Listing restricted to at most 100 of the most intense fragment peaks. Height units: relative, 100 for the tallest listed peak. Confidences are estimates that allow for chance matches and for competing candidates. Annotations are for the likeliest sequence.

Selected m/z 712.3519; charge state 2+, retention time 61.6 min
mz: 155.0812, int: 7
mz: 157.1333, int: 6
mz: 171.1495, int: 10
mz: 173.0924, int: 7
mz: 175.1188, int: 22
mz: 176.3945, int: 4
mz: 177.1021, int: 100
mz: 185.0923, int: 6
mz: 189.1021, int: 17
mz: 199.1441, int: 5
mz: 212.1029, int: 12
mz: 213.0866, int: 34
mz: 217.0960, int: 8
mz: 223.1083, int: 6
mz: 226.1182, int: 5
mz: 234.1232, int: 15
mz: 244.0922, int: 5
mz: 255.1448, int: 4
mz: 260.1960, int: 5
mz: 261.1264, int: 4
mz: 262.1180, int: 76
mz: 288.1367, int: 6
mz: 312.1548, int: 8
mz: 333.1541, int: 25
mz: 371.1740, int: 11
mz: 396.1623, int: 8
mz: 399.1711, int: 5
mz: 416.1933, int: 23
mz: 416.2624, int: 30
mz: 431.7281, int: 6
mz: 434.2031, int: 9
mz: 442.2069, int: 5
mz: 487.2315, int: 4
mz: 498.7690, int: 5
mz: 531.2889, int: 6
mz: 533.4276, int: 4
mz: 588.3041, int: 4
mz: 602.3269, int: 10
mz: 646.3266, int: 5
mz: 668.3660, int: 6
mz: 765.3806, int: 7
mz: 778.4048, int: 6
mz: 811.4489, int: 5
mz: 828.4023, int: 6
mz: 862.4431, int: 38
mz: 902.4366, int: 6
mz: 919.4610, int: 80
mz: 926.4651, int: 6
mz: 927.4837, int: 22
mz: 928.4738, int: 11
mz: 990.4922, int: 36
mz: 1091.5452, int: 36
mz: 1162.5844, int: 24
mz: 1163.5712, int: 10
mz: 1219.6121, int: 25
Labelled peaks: 155.0812 is int GP; 173.0924 is int AT; 175.1188 is y1; 177.1021 is a1; 226.1182 is int AGP; 234.1232 is a2; 244.0922 is int DQ; 262.1180 is b2; 333.1541 is b3; 416.1933 is b4-H2O; 416.2624 is y3; 431.7281 is y7^2; 434.2031 is b4; 487.2315 is b5-H2O; 531.2889 is y4; 602.3269 is y5; 765.3806 is y6; 862.4431 is y7; 902.4366 is y8-NH3; 919.4610 is y8; 990.4922 is y9; 1091.5452 is y10; 1162.5844 is y11; 1219.6121 is y12
Suggested sequence: [+57.0215]-FGATAGPYADQIR
How sure: 0.85
Other candidates: none of these, probability 0.15
Calculated monoisotopic mass: 1422.6892 Da | Bonds covered: 11 of 12 | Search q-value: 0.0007 | Species: Cupriavidus metallidurans | Order taken from the database: Q11-I12

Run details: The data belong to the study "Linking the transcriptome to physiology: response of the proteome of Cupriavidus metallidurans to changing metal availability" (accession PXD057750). Sample species: Cupriavidus metallidurans CH34. Protein cleavage by trypsin. Acquired on Orbitrap Exploris 480 with HCD.